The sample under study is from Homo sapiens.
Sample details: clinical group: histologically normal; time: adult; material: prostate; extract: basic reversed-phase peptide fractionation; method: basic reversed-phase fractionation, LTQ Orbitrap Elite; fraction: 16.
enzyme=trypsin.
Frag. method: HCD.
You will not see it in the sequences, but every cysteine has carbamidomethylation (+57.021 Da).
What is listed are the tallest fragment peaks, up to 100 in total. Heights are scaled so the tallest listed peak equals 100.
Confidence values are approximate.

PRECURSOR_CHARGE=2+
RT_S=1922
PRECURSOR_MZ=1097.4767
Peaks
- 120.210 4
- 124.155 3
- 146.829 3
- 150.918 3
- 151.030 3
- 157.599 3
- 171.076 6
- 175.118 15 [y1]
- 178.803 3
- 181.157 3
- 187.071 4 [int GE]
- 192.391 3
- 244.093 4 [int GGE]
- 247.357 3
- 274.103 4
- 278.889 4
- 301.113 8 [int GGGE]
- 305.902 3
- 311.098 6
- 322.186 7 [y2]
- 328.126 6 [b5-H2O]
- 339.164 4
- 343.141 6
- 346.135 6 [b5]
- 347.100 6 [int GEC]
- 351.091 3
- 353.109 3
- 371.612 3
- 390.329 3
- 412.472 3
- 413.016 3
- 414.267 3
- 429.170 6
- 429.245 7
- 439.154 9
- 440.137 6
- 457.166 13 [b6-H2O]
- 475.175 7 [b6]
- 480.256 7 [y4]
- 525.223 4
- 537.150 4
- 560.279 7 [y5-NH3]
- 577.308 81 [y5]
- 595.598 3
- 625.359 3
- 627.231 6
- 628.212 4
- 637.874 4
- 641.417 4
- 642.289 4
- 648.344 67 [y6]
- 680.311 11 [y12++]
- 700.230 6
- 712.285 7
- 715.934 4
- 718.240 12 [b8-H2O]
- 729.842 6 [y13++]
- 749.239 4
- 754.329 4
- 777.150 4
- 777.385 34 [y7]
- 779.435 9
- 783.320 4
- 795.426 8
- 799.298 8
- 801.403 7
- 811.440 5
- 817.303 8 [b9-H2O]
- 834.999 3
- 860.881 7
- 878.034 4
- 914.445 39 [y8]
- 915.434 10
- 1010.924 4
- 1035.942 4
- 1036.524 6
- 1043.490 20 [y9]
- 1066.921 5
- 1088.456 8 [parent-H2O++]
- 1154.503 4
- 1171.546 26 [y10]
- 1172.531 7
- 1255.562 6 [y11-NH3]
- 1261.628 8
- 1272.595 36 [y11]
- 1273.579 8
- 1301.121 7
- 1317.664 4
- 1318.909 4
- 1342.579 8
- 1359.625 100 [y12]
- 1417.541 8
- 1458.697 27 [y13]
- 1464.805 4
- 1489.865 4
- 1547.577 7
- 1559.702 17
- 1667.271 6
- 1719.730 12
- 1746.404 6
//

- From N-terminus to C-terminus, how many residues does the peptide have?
  The peptide is 21 residues long.

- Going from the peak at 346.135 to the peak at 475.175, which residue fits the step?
  The residue mass of glutamate (E) is 129.043, which matches the gap of 129.040.

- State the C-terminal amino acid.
  Arginine, R.

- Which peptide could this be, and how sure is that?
  SSGGGECTVSTQEHEAPGTFR
Chance of being right: 99%

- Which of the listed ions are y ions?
  y1, y2, y4, y5, y6, y7, y8, y9, y10, y11, y12 and y13.

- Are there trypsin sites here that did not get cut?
  It has none.

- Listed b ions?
  b5 and b6.

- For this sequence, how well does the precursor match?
  The computed m/z is 1097.4769; the error is therefore -0.2 ppm.